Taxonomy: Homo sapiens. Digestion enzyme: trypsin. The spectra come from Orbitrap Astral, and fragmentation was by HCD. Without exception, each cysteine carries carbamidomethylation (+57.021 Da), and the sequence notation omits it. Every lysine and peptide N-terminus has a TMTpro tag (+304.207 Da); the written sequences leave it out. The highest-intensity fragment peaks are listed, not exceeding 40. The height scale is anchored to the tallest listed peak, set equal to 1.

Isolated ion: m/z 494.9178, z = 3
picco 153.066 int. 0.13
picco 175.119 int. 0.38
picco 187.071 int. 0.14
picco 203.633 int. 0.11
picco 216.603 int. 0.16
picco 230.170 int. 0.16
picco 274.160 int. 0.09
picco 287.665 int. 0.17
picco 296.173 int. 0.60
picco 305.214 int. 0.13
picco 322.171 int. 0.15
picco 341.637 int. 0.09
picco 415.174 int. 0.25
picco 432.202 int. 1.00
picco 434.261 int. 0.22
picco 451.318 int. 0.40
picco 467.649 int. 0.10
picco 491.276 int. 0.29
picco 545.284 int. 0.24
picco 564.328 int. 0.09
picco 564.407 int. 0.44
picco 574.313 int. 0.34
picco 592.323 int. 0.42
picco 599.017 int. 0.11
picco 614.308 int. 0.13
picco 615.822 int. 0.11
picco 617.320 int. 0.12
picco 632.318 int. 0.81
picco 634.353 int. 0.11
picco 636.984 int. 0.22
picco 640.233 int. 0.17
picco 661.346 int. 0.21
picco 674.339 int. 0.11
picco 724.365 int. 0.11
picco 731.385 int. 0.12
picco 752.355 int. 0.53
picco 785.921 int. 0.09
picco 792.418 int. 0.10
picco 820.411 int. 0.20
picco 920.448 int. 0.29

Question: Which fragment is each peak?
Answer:
m/z 175.12: y1
m/z 432.20: y3
m/z 216.60: y3++
m/z 545.28: y4
m/z 632.32: y5
m/z 731.39: y6
m/z 434.26: b1
m/z 491.28: b2
m/z 592.32: b3
m/z 752.36: b4
m/z 415.17: y3-NH3
m/z 614.31: y5-H2O
m/z 574.31: b3-H2O
m/z 920.45: b6-H2O
m/z 564.33: a3
m/z 724.37: a4
m/z 305.21: intact tag

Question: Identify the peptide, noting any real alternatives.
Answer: EGTCVSIPCR (99%)